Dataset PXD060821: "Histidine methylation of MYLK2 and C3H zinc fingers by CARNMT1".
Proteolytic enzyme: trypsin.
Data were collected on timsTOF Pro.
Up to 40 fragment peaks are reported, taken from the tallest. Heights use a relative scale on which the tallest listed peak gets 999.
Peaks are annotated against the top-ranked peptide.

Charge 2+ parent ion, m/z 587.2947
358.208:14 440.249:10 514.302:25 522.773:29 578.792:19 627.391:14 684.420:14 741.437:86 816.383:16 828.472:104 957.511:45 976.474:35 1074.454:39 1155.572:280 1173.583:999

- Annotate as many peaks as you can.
  y3 = 358.208, y4 = 514.302, y5 = 627.391, y6 = 684.420, y7 = 741.437, y8 = 828.472, y9 = 957.511, y10++ = 522.773, b8 = 816.383, precursor-NH3++ = 578.792, precursor = 1173.583

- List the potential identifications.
  ESESGGLRPNK
Reliability: 99%
Could also be: n/a

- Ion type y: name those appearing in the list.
  y3, y4, y5, y6, y7, y8, y9 and y10.